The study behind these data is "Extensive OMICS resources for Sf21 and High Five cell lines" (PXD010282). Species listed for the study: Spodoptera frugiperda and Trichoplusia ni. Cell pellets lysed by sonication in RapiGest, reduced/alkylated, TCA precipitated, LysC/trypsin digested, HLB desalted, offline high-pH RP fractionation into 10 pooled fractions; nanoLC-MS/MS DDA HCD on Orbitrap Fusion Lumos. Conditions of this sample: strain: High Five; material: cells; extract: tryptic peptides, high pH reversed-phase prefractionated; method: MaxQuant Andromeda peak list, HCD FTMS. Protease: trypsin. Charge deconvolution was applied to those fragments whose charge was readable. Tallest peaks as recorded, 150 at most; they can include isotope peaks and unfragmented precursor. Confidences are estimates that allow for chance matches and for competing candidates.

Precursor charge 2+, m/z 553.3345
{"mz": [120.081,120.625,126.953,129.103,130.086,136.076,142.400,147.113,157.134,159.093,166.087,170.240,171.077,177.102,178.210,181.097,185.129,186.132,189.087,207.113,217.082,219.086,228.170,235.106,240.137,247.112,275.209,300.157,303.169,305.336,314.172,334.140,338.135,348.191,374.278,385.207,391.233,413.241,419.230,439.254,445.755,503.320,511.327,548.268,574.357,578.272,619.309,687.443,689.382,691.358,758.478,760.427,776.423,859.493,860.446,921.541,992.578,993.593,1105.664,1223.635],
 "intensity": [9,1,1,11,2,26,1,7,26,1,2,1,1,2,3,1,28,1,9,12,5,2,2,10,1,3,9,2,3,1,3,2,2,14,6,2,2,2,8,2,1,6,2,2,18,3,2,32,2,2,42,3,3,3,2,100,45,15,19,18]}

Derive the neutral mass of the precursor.
1104.654 Da; that is (m/z − 1.00728) times 2.

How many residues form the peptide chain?
Residues: 10.

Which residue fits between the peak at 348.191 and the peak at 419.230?
Gap of 71.039 observed, consistent with residue mass 71.037 for alanine (A).

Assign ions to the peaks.
129.103 → y1-H2O
130.086 → y1-NH3
136.076 → immonium Y
147.113 → y1
157.134 → a2
185.129 → b2
186.132 → b2 isotope
207.113 → AY-CO internal
228.170 → VK internal
235.106 → AY internal
275.209 → y2
300.157 → AEV internal
314.172 → LAE internal
348.191 → b3
374.278 → y3
385.207 → ALAE internal
391.233 → a4
413.241 → LAEV internal
419.230 → b4
503.320 → y4
574.357 → y5
687.443 → y6
758.478 → y7
921.541 → y8
992.578 → y9
1105.664 → precursor

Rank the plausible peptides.
IAYALAEVKK
Assignment confidence: 99%

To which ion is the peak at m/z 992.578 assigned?
It is y9 at m/z 992.578: the last 9 residues (AYALAEVKK), charge 1+.